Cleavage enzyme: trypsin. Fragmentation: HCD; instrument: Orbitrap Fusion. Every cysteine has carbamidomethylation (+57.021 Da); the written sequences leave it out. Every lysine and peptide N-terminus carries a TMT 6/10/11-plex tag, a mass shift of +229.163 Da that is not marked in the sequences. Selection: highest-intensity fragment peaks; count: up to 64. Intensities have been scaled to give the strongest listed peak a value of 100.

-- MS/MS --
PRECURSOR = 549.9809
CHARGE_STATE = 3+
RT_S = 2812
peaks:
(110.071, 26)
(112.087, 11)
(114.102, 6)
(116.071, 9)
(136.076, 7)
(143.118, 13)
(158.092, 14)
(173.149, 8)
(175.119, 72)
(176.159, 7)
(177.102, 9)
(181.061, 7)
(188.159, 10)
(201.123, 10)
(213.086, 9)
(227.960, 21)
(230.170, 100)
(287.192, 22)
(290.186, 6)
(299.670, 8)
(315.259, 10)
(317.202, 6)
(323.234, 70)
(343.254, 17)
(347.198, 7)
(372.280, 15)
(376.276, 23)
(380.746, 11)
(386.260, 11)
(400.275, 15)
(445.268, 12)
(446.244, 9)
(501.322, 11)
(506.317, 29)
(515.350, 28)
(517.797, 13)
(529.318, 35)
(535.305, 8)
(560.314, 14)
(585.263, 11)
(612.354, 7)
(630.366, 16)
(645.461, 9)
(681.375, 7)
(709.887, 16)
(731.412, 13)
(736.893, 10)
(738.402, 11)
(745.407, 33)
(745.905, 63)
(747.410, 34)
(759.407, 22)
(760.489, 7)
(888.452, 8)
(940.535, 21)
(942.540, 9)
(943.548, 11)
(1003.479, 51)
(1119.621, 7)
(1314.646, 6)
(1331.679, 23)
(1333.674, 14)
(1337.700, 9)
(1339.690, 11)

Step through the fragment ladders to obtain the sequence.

The precursor appears at m/z 549.9809 with charge 3+; its neutral mass is 1646.921 Da.

y series, C-terminal residue first, counted from water plus a proton (19.018):
y1 175.119: +156.101 = R
y3 645.461: +470.342 = a gap (could be K(+229.16) + L/I, in either order)
y4 760.489: +115.028 = D
y 1119.621: +359.132 = a gap (residues unknown)
MH+ - last y ion: 528.31 = a gap (could be L/I + W, after taking off the terminal +229.16, in either order)

b series from the N-terminal end, starting value H+ (1.007):
b1 287.192: +286.185 = G with the terminal +229.16
b2 400.275: +113.083 = L/I
b3 529.318: +129.043 = E
b4 630.366: +101.048 = T
b5 759.407: +129.041 = E
b6 888.452: +129.045 = E
b7 1003.479: +115.027 = D
Taking water and the last b ion from MH+ leaves 626.44 = a gap (residues unknown)

Result: GLETEED(470.342 Da)R, incomplete where a mass is shown. Each L may be isoleucine.

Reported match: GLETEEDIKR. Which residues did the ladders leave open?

470.342 = IK[TMT6plex] (calculated 470.342)
Calculated mass 1646.924 Da; observed 1646.921 Da.

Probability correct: 99%
Fragment assignments:
112.087	imm(R-NH3)
158.092	y1-NH3
175.119	y1
230.170	cleaved tag
287.192	b1
323.234	y3++
372.280	a2
380.746	y4++
400.275	b2
445.268	y5++
501.322	a3
515.350	y2-NH3
529.318	b3
560.314	y7++
612.354	b4-H2O
630.366	b4
645.461	y3
681.375	y9++
731.412	a5
759.407	b5
760.489	y4
888.452	b6
1003.479	b7
1119.621	y7